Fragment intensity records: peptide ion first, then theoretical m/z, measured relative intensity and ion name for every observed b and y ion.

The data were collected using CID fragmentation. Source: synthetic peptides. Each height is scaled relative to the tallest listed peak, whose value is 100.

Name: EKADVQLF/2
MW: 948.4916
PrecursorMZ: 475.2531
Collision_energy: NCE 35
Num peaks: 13
166.086 80 y1
279.170 100 y2
329.182 15 b3
392.714 72 b7++
407.229 43 y3
410.732 7 y7++
444.209 28 b4
506.297 9 y4
543.277 11 b5
621.324 20 y5
671.336 43 b6
692.361 9 y6
784.420 61 b7

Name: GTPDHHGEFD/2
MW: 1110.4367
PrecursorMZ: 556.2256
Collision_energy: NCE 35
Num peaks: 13
281.113 8 y2
416.173 6 b8++
428.665 2 y7++
467.177 5 y4
477.191 100 y8++
489.707 45 b9++
508.215 14 b5
527.715 3 y9++
604.236 5 y5
741.295 6 y6
831.338 12 b8
856.322 2 y7
953.375 12 y8

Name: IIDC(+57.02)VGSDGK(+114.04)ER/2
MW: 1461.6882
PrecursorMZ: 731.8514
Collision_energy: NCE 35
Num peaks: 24
227.175 1 b2
304.162 4 y2
342.202 4 b3
431.704 1 y7++
481.239 2 y8++
502.233 7 b4
546.299 4 y3
561.254 14 y9++
601.301 16 b5
603.321 30 y4
618.767 49 y10++
644.796 1 b11++
658.323 3 b6
675.309 26 y11++
718.348 14 y5
745.355 2 b7
805.380 19 y6
860.382 11 b8
862.401 100 y7
961.470 19 y8
1121.500 8 y9
1159.541 3 b10
1236.527 21 y10
1288.584 4 b11

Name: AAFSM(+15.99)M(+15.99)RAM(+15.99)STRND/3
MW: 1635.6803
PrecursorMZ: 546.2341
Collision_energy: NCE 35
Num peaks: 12
290.150 3 b3
449.699 5 b8++
483.725 5 y8++
523.217 21 b9++
524.217 5 b5
557.242 18 y9++
592.269 3 y5
630.760 21 y10++
674.276 90 y11++
739.304 13 y6
747.810 100 y12++
783.329 3 y13++

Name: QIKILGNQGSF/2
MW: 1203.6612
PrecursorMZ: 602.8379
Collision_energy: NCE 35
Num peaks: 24
242.150 9 b2
253.118 12 y2
298.710 6 b5++
310.140 12 y3
327.221 3 b6++
370.245 9 b3
438.198 32 y4
448.272 6 b8++
476.782 9 b9++
482.267 15 y9++
483.329 24 b4
520.298 100 b10++
538.809 12 y10++
552.241 21 y5
596.413 18 b5
609.263 21 y6
653.434 12 b6
722.347 50 y7
767.477 15 b7
835.431 26 y8
895.536 21 b8
952.557 9 b9
963.526 35 y9
1039.589 9 b10

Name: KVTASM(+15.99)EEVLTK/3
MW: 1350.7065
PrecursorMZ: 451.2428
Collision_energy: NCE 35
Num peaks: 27
147.113 4 y1
228.171 4 b2
230.660 3 y4++
248.160 12 y2
295.181 1 y5++
317.665 7 b6++
329.218 6 b3
359.703 4 y6++
361.245 17 y3
382.186 11 b7++
400.255 15 b4
433.220 100 y7++
460.313 21 y4
476.736 8 y8++
487.287 15 b5
496.242 12 b9++
512.255 7 y9++
552.784 11 b10++
562.779 8 y10++
589.356 18 y5
603.308 15 b11++
612.313 5 y11++
634.323 7 b6
718.398 34 y6
763.365 3 b7
892.408 3 b8
991.477 2 b9

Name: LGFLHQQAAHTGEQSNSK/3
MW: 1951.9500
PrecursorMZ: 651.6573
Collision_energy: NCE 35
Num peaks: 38
234.145 3 y2
318.181 15 b3
348.188 2 y3
425.699 3 y8++
431.265 4 b4
435.220 5 y4
448.243 2 b8++
483.761 2 b9++
494.228 18 y9++
529.747 9 y10++
552.291 29 b10++
563.278 7 y5
565.265 8 y11++
568.324 21 b5
602.815 28 b11++
629.295 11 y12++
631.325 6 b12++
692.321 5 y6
693.324 20 y13++
696.383 19 b6
749.342 35 y7
759.876 9 b14++
761.853 100 y14++
803.392 5 b15++
818.395 31 y15++
824.441 8 b7
850.390 48 y8
860.414 11 b16++
891.930 12 y16++
895.478 13 b8
903.930 14 b17++
920.440 12 y17++
966.516 29 b9
987.449 10 y9
1058.486 4 y10
1103.574 1 b10
1129.523 2 y11
1257.582 2 y12

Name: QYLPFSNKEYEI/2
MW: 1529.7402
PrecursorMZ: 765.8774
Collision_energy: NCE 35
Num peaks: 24
261.145 4 y2
292.129 18 b2
405.213 62 b3
424.208 4 y3
489.756 5 b8++
502.266 2 b4
553.250 1 y4
554.277 9 b9++
563.774 66 y9++
620.316 15 y10++
635.809 19 b10++
649.334 8 b5
681.345 6 y5
700.330 36 b11++
736.366 4 b6
795.388 6 y6
850.409 3 b7
882.420 13 y7
978.504 4 b8
1029.489 3 y8
1107.547 3 b9
1126.542 100 y9
1239.626 12 y10
1270.610 13 b10

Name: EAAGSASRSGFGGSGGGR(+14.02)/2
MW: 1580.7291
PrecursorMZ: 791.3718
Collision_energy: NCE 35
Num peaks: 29
303.178 1 y3
329.146 1 b4
360.199 3 y4
416.178 1 b5
447.231 3 y5
487.215 4 b6
504.252 7 y6
504.752 3 y11++
539.749 1 b12++
548.268 3 y12++
561.274 16 y7
583.787 5 y13++
627.303 3 y14++
655.813 4 y15++
691.332 8 y16++
708.342 9 y8
726.851 100 y17++
730.348 13 b8
765.364 21 y9
817.380 4 b9
852.396 33 y10
874.401 3 b10
1021.470 12 b11
1078.491 19 b12
1135.513 5 b13
1222.545 6 b14
1279.566 4 b15
1336.588 2 b16
1393.609 14 b17

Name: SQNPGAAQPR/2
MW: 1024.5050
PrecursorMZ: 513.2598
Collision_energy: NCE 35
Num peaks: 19
175.119 13 y1
216.098 58 b2
272.172 57 y2
300.167 3 y6++
330.141 30 b3
348.693 13 y7++
400.230 40 y3
405.714 44 y8++
427.194 3 b4
469.744 5 y9++
471.267 31 y4
484.215 23 b5
555.252 4 b6
599.326 35 y6
626.289 12 b7
696.379 100 y7
754.348 28 b8
810.422 77 y8
851.401 5 b9

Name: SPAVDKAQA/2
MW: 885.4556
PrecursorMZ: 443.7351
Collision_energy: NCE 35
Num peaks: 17
185.092 26 b2
209.126 1 y4++
218.114 5 y2
256.129 41 b3
289.151 2 y3
351.693 17 y7++
355.198 59 b4
399.211 69 b8++
400.219 56 y8++
417.246 3 y4
470.225 7 b5
532.273 100 y5
598.320 7 b6
631.341 45 y6
669.357 7 b7
702.378 49 y7
797.415 3 b8